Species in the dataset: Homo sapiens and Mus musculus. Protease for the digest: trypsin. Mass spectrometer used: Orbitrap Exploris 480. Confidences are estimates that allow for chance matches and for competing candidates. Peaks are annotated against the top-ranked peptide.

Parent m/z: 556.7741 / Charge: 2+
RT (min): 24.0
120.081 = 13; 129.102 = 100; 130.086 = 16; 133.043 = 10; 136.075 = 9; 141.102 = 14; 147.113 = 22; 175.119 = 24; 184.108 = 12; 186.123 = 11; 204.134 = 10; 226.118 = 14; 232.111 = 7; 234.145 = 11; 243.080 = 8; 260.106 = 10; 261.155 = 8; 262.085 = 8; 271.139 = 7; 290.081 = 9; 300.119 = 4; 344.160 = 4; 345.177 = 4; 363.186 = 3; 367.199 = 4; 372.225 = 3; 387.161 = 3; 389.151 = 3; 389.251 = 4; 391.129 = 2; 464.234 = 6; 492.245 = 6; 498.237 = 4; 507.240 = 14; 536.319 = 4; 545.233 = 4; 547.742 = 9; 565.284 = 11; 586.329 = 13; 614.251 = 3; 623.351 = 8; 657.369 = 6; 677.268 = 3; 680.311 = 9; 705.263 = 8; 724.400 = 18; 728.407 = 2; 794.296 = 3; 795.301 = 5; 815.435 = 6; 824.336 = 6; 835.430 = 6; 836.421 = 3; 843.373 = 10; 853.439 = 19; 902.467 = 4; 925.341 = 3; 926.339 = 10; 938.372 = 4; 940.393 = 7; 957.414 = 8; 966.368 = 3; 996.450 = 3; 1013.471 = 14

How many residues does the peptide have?
9 residues.

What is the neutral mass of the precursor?
In daltons, 1111.534, from (m/z − 1.00728) × 2.

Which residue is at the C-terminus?
K, lysine.

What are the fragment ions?
120.081: immonium F
129.102: y1-H2O
130.086: y1-NH3
133.043: immonium C(cam)
147.113: y1
232.111: a2
260.106: b2
372.225: y3-NH3
389.151: b3
389.251: y3
391.129: internal C(cam)ET
498.237: y8-H2O^2
507.240: y8^2
536.319: y4
623.351: y5
724.400: y6
835.430: y7-H2O
836.421: y7-NH3
853.439: y7
996.450: y8-NH3
1013.471: y8

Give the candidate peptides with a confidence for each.
VC(cam)ETSFNKK
Confidence: 0.99
Next best: none